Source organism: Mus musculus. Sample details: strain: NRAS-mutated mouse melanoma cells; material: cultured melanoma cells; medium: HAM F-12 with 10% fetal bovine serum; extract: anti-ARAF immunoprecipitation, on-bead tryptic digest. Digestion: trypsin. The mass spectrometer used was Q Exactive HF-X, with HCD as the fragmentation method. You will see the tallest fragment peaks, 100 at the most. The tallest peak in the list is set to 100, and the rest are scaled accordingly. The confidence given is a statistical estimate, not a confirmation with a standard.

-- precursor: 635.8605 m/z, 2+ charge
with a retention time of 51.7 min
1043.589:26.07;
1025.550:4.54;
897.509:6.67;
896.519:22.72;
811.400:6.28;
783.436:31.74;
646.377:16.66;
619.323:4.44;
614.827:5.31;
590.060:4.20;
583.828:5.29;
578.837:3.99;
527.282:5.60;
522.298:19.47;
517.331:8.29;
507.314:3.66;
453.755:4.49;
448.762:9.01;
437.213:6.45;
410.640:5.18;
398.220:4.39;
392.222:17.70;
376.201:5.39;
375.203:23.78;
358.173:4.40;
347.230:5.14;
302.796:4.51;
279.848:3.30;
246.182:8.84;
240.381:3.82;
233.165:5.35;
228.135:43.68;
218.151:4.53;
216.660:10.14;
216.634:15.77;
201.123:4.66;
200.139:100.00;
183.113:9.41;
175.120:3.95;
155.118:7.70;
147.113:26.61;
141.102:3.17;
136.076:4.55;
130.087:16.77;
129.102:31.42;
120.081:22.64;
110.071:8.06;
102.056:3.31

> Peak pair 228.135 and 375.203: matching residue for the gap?
The observed gap, 147.068, agrees with the residue mass of phenylalanine (F), 147.068.

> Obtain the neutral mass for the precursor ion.
Subtract 1.00728 from the m/z and multiply the result by 2: 1269.706 Da.

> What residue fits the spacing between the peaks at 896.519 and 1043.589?
The residue matching the gap of 147.070 is phenylalanine (F), residue mass 147.068.

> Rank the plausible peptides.
NIFLHEGLTVK
Assignment confidence: confident

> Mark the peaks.
147.113 is y1; 246.182 is y2; 347.230 is y3; 517.331 is y5; 646.377 is y6; 783.436 is y7; 392.222 is y7(2+); 896.519 is y8; 448.762 is y8(2+); 1043.589 is y9; 522.298 is y9(2+); 578.837 is y10(2+); 228.135 is b2; 375.203 is b3; 811.400 is b7; 1025.550 is b9; 129.102 is y1-H2O; 130.087 is y1-NH3; 358.173 is b3-NH3; 200.139 is a2; 183.113 is int(TV-H2O); 201.123 is int(TV); 398.220 is int(FLH); 437.213 is int(LHEG); 102.056 is Imm-E; 110.071 is Imm-H; 120.081 is Imm-F